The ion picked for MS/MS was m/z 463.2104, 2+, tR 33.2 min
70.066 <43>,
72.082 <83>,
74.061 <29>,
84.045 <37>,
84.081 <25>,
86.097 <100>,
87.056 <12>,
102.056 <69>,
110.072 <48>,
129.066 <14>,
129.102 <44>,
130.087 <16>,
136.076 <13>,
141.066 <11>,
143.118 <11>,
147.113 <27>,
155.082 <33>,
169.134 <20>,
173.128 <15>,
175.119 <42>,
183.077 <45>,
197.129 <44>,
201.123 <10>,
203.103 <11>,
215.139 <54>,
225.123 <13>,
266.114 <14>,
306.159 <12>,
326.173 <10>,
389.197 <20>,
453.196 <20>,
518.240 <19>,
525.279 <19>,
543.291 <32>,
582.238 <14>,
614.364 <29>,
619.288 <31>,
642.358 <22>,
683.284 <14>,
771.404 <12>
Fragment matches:
* 74.06 = immonium T
* 84.05 = immonium E-H2O
* 86.10 = immonium L/I
* 102.06 = a1
* 175.12 = y1
* 215.14 = a2
* 225.12 = b2-H2O
* 306.16 = y2
* 326.17 = b3-H2O
* 389.20 = y3-CH4SO
* 453.20 = y3
* 518.24 = y4-CH4SO
* 582.24 = y4
* 619.29 = y5-CH4SO
* 683.28 = y5
Peptide call: ELTEM[Oxidation]MR 90%; alternatively ELTEMM[Oxidation]R 5%
Too few site-determining ions to place the modification firmly.
Modified residues: oxidation on M5
Molecular formula: C36H64N10O14S2
Bonds covered: 5 of 6
Source protein: OCIA domain-containing protein (CELE_F48C1.6, O01572)
Taxon: Caenorhabditis elegans

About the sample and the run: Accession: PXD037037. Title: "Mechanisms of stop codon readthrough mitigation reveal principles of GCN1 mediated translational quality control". Organisms in this study: Caenorhabditis elegans and Homo sapiens. The protein sample was treated with trypsin for digestion. For these measurements the instrument was Q Exactive HF and fragmentation was done by HCD.